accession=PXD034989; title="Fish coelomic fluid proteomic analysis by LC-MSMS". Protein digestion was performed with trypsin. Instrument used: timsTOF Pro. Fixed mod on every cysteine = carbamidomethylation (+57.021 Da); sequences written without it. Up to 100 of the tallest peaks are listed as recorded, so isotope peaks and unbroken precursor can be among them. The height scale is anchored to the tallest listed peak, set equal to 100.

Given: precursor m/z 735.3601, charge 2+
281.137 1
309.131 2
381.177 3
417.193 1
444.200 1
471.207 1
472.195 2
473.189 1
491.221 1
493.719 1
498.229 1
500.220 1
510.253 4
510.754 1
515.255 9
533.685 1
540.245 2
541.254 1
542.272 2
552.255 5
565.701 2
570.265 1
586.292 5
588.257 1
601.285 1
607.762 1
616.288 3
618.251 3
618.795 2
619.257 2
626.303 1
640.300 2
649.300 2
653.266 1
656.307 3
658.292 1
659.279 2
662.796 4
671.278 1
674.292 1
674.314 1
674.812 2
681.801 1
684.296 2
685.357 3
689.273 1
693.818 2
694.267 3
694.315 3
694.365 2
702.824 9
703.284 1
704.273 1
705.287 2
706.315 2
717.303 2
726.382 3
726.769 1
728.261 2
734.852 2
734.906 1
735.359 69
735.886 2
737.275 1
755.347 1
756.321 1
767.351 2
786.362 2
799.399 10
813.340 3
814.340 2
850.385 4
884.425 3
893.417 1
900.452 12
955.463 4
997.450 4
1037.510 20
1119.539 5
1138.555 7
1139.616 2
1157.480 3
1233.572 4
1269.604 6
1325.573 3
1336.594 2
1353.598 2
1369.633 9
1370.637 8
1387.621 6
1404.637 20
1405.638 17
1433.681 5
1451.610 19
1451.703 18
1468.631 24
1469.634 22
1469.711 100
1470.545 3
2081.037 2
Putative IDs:
1. VTMTHTNVAPQDR, 99%
PTMs: none
Elemental formula: C60H100N20O21S
Calculated mass: 1468.7093 Da
Error: -2.5 ppm
Matched intensity: 48%
Bonds covered: 8 of 12
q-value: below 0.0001
Annotation: precursor 1469.711; precursor++ 735.359; y9 1037.510; y8 900.452; y7 799.399; y4 515.255; y10 1138.555; y11 1269.604; y5 586.292; b5-H2O 552.255; b9 955.463; y9-H2O++ 510.253; y6 685.357; b8 884.425; b7-H2O 767.351; a5 542.272; y9-H2O++ M+1 510.754; y4-NH3 498.229; b5 570.265; y11-H2O++ 626.303